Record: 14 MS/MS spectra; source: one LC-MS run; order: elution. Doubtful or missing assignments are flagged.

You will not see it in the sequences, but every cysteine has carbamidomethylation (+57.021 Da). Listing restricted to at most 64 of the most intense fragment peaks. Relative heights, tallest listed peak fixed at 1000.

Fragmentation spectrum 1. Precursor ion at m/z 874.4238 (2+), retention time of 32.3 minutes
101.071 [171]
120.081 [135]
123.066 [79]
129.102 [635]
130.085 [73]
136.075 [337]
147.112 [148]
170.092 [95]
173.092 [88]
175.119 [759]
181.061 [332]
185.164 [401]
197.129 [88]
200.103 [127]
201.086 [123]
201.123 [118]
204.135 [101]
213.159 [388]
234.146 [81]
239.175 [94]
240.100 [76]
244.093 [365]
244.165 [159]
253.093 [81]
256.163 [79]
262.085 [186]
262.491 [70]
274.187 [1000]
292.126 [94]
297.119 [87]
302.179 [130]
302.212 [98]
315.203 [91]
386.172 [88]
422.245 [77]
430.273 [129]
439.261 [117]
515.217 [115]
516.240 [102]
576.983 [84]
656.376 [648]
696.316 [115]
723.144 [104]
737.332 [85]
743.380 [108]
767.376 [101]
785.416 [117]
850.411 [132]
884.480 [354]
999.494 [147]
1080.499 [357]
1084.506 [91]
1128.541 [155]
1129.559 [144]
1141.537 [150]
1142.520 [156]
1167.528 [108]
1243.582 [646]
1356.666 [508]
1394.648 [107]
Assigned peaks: y1 +R at 175.119; y4 +AIA at 430.273; y6 +PE at 656.376; y7 +E at 785.416; y8 +V at 884.480; y9 +D at 999.494; y10 +E at 1128.541; y11 +D at 1243.582; y12 +L at 1356.666; b2 +NM[+15.9949] at 262.085; internal AIA at 256.163
Matches:
- NM[+15.9949]KLDEDVEPEAIAR at M+2 (high)
Chemical formula: C72H120N20O28S | Matched intensity: 31% | Order not shown by the fragments: N1-M2, P10-E11, A12-A14

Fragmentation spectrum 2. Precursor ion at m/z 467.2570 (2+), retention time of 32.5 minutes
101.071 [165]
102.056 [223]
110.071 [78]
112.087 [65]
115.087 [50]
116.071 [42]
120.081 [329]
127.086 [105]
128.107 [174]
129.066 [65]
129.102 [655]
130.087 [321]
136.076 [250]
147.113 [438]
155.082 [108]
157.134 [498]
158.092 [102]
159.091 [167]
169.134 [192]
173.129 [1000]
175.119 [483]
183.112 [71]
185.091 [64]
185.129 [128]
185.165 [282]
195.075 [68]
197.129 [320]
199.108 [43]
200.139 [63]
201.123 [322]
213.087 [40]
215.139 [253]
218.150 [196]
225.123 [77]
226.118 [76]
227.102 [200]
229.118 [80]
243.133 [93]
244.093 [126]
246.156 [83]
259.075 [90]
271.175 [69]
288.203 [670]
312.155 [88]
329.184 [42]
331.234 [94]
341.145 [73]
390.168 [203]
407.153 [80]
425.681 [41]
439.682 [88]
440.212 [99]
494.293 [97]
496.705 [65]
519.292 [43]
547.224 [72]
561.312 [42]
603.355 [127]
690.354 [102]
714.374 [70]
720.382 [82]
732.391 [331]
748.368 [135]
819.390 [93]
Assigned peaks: y1 +R at 175.119; y2 +L at 288.203; y6 at 732.391; b2 +TV at 201.123; y1-NH3 at 158.092; y2-NH3 at 271.175; y6-H2O at 714.374; b2-H2O at 183.112; b3-H2O at 312.155; a2 at 173.129; imm. E at 102.056; imm. R-NH3 at 112.087
Matches:
- TVEISDLR at M+1 (fairly high)
Chemical formula: C39H69N11O15 | Matched intensity: 32% | Order not shown by the fragments: T1-V2, E3-D6

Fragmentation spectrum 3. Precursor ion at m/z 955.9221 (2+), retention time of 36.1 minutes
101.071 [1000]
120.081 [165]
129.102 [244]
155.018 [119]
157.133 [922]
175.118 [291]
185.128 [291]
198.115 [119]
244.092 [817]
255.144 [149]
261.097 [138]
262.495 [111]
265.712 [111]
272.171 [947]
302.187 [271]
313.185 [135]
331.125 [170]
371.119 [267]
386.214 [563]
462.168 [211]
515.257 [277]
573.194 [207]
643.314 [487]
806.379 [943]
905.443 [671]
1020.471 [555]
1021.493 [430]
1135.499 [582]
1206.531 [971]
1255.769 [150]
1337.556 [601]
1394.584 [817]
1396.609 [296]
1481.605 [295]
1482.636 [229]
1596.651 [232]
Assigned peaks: y1 +R at 175.118; y2 +P at 272.171; y3 +N at 386.214; y4 +E at 515.257; y5 +Q at 643.314; y6 +Y at 806.379; y7 +V at 905.443; y8 +D at 1020.471; y9 +D at 1135.499; y10 +A at 1206.531; y14 at 1596.651; b2 +AI at 185.128; b3 +Q at 313.185; b13 at 1394.584; y2-NH3 at 255.144; a2 at 157.133; internal QD at 244.092; internal QDS at 331.125; imm. Q at 101.071
Matches:
- AIQDSGMADDVYQENPR at M+2 (high)
Chemical formula: C78H121N23O31S | Matched intensity: 73% | Order not shown by the fragments: A1-I2, D4-M7

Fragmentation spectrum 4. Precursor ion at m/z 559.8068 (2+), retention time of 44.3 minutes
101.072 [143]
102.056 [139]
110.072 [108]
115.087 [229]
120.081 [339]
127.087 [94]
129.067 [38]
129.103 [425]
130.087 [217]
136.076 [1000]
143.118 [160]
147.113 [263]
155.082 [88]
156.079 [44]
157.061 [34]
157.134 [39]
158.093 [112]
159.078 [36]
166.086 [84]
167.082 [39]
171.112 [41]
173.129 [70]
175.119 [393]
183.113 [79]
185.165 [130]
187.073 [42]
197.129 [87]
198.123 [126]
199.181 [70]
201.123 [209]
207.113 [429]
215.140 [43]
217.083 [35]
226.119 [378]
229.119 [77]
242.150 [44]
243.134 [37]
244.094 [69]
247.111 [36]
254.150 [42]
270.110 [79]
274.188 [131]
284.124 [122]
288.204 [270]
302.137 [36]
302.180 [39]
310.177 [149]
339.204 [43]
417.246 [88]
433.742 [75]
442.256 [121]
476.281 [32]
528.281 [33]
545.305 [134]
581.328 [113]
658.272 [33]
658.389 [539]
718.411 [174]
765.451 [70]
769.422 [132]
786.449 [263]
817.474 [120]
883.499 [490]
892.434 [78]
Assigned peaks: y1 +R at 175.119; y2 +L at 288.204; y3 +E at 417.246; y4 +Q at 545.305; y5 +L at 658.389; y6 +Q at 786.449; y7 +P at 883.499; y7++ at 442.256; y1-NH3 at 158.093; y4-NH3 at 528.281; y6-NH3 at 769.422; y7-NH3++ at 433.742; a2 at 207.113; internal PQ-CO at 198.123; internal EL-CO at 215.140; internal PQ at 226.119; internal QL at 242.150; internal EL at 243.134; internal PQL at 339.204; imm. Q at 101.072; imm. E at 102.056; imm. Y at 136.076
Matches:
- AYPQLQELR at M+1 (high)
Chemical formula: C50H80N14O15 | Matched intensity: 53% | Order not shown by the fragments: A1-Y2

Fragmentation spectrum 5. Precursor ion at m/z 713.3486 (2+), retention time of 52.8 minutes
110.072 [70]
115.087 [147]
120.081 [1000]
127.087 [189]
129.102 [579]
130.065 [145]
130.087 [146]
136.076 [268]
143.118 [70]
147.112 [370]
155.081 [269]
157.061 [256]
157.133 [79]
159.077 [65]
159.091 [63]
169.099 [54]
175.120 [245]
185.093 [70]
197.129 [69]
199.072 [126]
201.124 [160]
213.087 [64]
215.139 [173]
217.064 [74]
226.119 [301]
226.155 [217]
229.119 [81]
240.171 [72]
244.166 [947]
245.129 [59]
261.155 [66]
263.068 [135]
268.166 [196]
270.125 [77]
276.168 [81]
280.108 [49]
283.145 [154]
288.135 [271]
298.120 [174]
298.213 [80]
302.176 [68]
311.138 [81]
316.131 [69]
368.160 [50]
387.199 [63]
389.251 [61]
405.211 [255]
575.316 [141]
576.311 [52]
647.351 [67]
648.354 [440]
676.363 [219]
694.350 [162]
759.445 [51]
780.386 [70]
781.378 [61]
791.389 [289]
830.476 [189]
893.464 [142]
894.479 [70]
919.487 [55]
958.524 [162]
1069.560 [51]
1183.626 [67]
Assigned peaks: y1 +K at 147.112; y2 +P at 244.166; y7 at 780.386; y8 +L at 893.464; b2 +M[+15.9949]D at 263.068; y1-H2O at 129.102; y1-NH3 at 130.087; y2-H2O at 226.155; b2-CH4SO at 199.072; internal PGI at 268.166; imm. F at 120.081
Matches:
- M[+15.9949]DPGILSSSFQPK at M+3 (low)
- M[+15.9949]DPGILSSSFQ[+0.9840]PK at M+2 (very low)
A deamidated peptide is hard to tell from a heavier isotope of the unmodified one.

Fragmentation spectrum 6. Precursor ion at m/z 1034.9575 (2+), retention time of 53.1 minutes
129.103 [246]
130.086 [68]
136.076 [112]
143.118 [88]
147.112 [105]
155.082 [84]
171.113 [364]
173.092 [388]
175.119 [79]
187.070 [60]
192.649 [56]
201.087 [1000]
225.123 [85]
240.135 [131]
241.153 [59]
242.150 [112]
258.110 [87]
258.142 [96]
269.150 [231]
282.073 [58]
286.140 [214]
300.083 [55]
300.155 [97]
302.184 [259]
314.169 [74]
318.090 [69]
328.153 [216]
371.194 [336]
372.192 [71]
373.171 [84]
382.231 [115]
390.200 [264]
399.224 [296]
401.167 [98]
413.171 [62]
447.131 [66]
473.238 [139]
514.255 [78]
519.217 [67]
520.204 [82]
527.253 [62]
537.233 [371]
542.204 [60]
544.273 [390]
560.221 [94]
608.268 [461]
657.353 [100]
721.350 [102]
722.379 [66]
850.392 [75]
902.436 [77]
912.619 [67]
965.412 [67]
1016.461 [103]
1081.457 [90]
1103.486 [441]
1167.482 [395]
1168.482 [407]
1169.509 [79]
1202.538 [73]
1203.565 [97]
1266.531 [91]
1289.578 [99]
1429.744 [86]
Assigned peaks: y1 +K at 147.112; y3 +NE at 390.200; y4 +M[+15.9949] at 537.233; y5 +A at 608.268; y6 +L at 721.350; y7 +E at 850.392; y8 +D at 965.412; y10 +SD at 1167.482; y11 +V at 1266.531; b2 +AE at 201.087; b3 +L at 314.169; b4 +G at 371.194; y1-H2O at 129.103; y1-NH3 at 130.086; y2-H2O at 258.142; y3-H2O at 372.192; y3-NH3 at 373.171; y4-H2O at 519.217; y4-NH3 at 520.204; y5-CH4SO at 544.273; y6-CH4SO at 657.353; y10-CH4SO at 1103.486; y12-CH4SO at 1289.578; a2 at 173.092; internal LG-CO at 143.118; internal LG at 171.113; internal GLD at 286.140; internal DDS-H2O at 300.083; internal ELG at 300.155; internal DDS at 318.090; internal LGLD at 399.224; internal GLDD at 401.167; internal SDDE at 447.131; y10 isotope at 1168.482
Matches:
- AELGLDDSVSDDELAM[+15.9949]NEK at M+2 (high)
Chemical formula: C83H135N21O38S | Matched intensity: 71% | Order not shown by the fragments: A1-E2, L5-S8, S10-D11, N17-E18

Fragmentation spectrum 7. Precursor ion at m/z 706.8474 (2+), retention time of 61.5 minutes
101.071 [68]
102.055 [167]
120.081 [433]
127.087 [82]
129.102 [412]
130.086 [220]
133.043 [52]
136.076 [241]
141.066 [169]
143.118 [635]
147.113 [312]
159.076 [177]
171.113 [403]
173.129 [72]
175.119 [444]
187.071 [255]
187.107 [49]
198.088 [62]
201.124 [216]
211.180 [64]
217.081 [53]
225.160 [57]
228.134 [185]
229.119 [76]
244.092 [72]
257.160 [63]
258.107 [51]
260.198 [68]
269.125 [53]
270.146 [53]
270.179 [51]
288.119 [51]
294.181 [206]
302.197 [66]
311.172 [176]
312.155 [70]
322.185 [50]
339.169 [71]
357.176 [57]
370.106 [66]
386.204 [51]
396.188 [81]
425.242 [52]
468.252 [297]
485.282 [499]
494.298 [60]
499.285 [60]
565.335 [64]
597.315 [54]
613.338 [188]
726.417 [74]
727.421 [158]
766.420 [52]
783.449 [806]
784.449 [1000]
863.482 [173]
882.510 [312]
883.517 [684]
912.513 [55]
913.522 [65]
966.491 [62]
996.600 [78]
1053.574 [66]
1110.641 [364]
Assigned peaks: y1 +K at 147.113; y2 +F at 294.181; y4 +SL at 494.298; y5 +A at 565.335; b2 +AD at 187.071; b3 +A at 258.107; y1-H2O at 129.102; y1-NH3 at 130.086; a2 at 159.076; imm. Q at 101.071; imm. F at 120.081; imm. C(cam) at 133.043
Matches:
- ADATSCLQASLFK at M+1 (low)
- ADATSCLQASIFK at M+1 (low)
The I/L forms fit the peaks equally well.

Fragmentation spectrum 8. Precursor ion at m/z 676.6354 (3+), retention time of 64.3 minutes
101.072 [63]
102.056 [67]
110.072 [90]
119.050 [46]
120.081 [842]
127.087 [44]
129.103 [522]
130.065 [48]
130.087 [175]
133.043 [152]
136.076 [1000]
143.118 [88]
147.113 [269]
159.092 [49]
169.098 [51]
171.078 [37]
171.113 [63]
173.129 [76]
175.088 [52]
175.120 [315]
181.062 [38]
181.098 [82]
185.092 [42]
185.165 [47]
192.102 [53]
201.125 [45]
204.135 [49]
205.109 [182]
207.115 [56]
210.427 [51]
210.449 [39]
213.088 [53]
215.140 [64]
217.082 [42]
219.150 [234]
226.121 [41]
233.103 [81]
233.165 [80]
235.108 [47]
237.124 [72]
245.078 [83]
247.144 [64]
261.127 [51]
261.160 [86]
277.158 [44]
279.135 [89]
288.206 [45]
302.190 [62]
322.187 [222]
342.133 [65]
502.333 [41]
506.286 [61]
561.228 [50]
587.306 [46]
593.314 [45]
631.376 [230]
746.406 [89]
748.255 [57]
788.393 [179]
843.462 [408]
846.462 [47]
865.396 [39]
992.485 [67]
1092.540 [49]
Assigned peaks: y1 +R at 175.120; y2 +L at 288.206; y4 +LT at 502.333; y5 +E at 631.376; y6 +D at 746.406; y7 +P at 843.462; b6 at 748.255; internal PDE at 342.133; imm. Q at 101.072; imm. E at 102.056; imm. C(cam) at 133.043; imm. Y at 136.076
Matches:
- TCQENDLYCPDELTLR at M+1 (fairly high)
Chemical formula: C83H131N23O32S2 | Matched intensity: 33% | Order not shown by the fragments: T1-D6, L7-C9, L13-T14

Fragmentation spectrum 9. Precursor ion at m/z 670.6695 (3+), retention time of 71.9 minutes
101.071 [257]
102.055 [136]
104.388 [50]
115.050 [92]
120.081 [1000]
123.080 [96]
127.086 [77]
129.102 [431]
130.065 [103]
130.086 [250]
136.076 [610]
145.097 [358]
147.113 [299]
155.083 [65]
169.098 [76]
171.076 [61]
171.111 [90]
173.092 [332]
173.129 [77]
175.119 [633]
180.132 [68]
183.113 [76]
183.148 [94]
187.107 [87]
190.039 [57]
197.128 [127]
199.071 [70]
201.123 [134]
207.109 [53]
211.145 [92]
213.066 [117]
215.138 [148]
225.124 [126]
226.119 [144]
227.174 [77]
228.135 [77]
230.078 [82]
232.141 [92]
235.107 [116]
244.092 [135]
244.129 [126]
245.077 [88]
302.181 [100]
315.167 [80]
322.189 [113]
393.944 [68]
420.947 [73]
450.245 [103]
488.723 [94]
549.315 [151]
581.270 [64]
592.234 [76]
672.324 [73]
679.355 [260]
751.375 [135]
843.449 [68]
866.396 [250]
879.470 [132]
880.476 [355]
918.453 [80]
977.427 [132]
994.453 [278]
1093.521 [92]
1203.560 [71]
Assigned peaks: y1 +R at 175.119; y2 +G at 232.141; y4 +AF at 450.245; y5 +V at 549.315; y7 +SD at 751.375; y8 +D at 866.396; y9 +Q at 994.453; y10 +V at 1093.521; b2 +TA at 173.092; b3 +A at 244.129; y9-NH3 at 977.427; y9-H2O++ at 488.723; b2-H2O at 155.083; b3-H2O at 226.119; a2 at 145.097; internal AATA at 315.167; imm. Q at 101.071; imm. F at 120.081
Matches:
- TAASSAATAAIVQDSDVAFGR at M+1 (high)
Chemical formula: C84H137N25O32 | Matched intensity: 43% | Order not shown by the fragments: T1-A2, S4-I11, S15-D16, A18-F19

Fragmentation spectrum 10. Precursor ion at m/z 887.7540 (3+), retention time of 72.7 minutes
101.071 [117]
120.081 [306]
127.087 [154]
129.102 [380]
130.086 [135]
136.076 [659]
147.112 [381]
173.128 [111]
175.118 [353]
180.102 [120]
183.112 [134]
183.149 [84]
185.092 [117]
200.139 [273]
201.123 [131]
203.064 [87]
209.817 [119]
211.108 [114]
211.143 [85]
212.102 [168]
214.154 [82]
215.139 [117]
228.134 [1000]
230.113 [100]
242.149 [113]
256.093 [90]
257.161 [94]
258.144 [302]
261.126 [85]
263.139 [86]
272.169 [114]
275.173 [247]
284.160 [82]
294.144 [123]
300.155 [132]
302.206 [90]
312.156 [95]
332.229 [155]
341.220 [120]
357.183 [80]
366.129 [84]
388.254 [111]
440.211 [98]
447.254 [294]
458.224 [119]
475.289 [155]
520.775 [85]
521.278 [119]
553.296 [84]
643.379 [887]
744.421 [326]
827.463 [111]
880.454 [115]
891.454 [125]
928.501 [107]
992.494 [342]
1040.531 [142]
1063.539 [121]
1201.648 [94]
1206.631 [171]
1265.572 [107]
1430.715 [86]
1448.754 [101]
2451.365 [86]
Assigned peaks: y1 +K at 147.112; y2 +Q at 275.173; y3 +L at 388.254; y4 +S at 475.289; y6 +PA at 643.379; y7 +T at 744.421; y8 +M[+15.9949] at 891.454; y9 +T at 992.494; y10 +A at 1063.539; b2 +LN at 228.134; b3 +L at 341.220; y1-H2O at 129.102; y1-NH3 at 130.086; y2-H2O at 257.161; y2-NH3 at 258.144; y8-CH4SO at 827.463; y9-CH4SO at 928.501; b2-NH3 at 211.108; b5-H2O at 553.296; a2 at 200.139; internal SL-CO at 173.128; internal SL-H2O at 183.112; internal SL at 201.123; internal SD at 203.064; internal LQ-CO at 214.154; internal LT at 215.139; internal LQ at 242.149; internal DAL at 300.155; internal SDY at 366.129; internal NLTE at 458.224; imm. Q at 101.071; imm. Y at 136.076
Matches:
- LNLTESDYSDALADSATM[+15.9949]TPASLQK at M+3 (fairly high)
Chemical formula: C111H180N28O45S | Matched intensity: 64% | Order not shown by the fragments: L1-N2, T4-S15, P20-A21

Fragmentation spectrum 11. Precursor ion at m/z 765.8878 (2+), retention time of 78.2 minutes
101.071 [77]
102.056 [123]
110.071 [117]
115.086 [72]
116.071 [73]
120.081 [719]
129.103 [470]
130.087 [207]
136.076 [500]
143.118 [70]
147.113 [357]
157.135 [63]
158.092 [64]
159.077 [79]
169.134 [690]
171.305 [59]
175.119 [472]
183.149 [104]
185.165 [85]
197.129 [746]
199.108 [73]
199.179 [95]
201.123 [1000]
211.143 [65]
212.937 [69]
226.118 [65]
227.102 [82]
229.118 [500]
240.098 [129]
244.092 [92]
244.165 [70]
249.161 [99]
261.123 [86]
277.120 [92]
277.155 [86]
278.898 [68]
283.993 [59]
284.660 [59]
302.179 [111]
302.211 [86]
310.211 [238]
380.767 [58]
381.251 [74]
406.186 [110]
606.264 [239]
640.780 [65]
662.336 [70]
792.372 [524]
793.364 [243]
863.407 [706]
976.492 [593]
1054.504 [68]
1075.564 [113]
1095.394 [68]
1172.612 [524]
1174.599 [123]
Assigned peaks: y1 +R at 175.119; y3 +AC at 406.186; y5 +AE at 606.264; y7 +SV at 792.372; y8 +A at 863.407; y9 +L at 976.492; y10 +V at 1075.564; y11 +P at 1172.612; b2 +DL at 229.118; y1-NH3 at 158.092; a2 at 201.123; internal AS at 159.077; internal PV-CO at 169.134; internal PV at 197.129; internal EP-CO at 199.108; internal EP at 227.102; internal PVL at 310.211; internal PVLA at 381.251; imm. E at 102.056
Matches:
- DLEPVLASVAEACR at M+1 (high)
Chemical formula: C64H108N18O23S | Matched intensity: 58% | Order not shown by the fragments: D1-L2, S8-V9, A10-E11, A12-C13

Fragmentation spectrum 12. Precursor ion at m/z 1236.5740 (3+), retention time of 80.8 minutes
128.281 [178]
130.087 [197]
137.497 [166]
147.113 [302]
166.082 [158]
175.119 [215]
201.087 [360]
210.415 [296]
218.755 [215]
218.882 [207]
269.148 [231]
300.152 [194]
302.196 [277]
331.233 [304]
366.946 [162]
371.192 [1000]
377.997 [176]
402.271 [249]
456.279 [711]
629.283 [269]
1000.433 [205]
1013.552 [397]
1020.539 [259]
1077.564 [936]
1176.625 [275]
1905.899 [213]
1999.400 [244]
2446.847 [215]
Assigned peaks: y1 +K at 147.113; y3 +AL at 331.233; y4 +A at 402.271; y10 at 1020.539; y11 +G at 1077.564; y12 +V at 1176.625; b2 +AE at 201.087; b4 +LG at 371.192; y1-NH3 at 130.087
Matches:
- AELGLPDATAKDDDAAAGQEDEDETVGGSVM[+15.9949]DLAALK at M+3 (low)

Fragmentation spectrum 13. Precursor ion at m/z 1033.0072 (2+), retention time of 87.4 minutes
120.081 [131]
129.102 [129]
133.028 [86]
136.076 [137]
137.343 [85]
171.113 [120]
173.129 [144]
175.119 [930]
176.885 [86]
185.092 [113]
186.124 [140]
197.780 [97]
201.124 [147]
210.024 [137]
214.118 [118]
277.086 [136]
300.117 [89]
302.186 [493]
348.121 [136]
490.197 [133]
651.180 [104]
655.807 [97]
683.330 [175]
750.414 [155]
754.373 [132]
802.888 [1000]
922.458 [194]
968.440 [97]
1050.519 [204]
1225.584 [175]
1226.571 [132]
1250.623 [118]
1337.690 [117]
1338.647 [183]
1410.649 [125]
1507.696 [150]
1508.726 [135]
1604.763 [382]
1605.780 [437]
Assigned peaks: y1 +R at 175.119; y6 at 750.414; y8 +GD at 922.458; y9 +Q at 1050.519; y11 +SI at 1250.623; y12 +C at 1410.649; y13 +P at 1507.696; y13++ at 754.373; y14 +P at 1604.763; y14++ at 802.888; b2 +SL at 201.124; a2 at 173.129; internal LG at 171.113; imm. F at 120.081; y14 isotope at 1605.780
Matches:
- SLGTTPPCSIQGDFSILDR at M+1 (high)
Chemical formula: C88H142N24O31S | Matched intensity: 57% | Order not shown by the fragments: S1-L2, G3-T5, S9-I10, G12-D13, F14-D18

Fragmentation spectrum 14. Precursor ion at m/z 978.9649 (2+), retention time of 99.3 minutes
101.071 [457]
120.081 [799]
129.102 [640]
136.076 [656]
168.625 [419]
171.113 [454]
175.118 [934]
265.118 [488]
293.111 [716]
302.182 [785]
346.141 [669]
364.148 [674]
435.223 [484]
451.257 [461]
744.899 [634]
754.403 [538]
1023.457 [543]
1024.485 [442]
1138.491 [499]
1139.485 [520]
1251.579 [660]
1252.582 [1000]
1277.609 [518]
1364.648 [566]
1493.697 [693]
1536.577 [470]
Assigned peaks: y1 +R at 175.118; y3 +YL at 451.257; y8 at 1023.457; y9 +D at 1138.491; y10 +L at 1251.579; y11 +I at 1364.648; y12 +E at 1493.697; b2 +EY at 293.111; b3 +A at 364.148; b3-H2O at 346.141; a2 at 265.118; internal AV at 171.113; imm. Y at 136.076; y9 isotope at 1139.485; y10 isotope at 1252.582
Matches:
- EYAVEILDENAEEYLR at M+1 (high)
Chemical formula: C86H130N20O32 | Matched intensity: 61% | Order not shown by the fragments: E1-Y2, E9-E13, Y14-L15

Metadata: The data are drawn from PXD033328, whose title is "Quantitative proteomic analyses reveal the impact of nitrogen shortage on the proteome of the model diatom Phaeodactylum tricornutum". The biological source of the sample is Phaeodactylum tricornutum. Sample conditions: strain: Pt1 CCMP2561; material: cells; time: 7 days. Proteins were subjected to digestion with trypsin. Setup: Q Exactive HF, HCD.